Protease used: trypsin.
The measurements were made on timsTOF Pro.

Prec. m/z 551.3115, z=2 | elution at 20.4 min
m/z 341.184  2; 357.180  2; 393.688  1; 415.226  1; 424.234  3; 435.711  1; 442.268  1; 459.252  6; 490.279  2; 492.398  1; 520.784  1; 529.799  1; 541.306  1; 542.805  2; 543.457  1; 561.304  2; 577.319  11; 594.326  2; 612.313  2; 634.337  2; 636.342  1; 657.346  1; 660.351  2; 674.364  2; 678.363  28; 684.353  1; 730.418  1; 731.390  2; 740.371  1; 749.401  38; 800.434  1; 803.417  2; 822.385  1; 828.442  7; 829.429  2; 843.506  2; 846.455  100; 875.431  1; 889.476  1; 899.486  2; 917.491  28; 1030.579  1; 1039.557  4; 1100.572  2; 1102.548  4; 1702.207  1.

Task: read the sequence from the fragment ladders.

Neutral mass 1100.608 Da (precursor m/z 551.3115, 2+).

y ions read from the C-terminal end; the starting point is water plus a proton (19.018):
y(n) 490.279: +471.261 = an unassigned stretch
y(n) 577.319: +87.040 = S
y(n) 678.363: +101.044 = T
y(n) 749.401: +71.038 = A
y(n) 846.455: +97.054 = P
y(n) 917.491: +71.036 = A
y(n) 1030.579: +113.088 = L/I
From the last y ion to the intact peptide (MH+): 71.04 = A

Sequence with mass gaps: ALAPATS(471.261 Da). Leu and Ile weigh the same, so both are written L.

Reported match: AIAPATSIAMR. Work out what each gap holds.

471.261: IAMR, 471.263 by calculation
Peptide mass: 1100.601 Da (calculated).

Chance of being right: 99%
Explained peaks:
490.279: y4
577.319: y5
678.363: y6
749.401: y7
846.455: y8
917.491: y9
459.252: y9 2+
1030.579: y10
660.351: y6-H2O
731.390: y7-H2O
828.442: y8-H2O
829.429: y8-NH3
899.486: y9-H2O
594.326: b7-H2O
341.184: internal APAT
357.180: internal PATS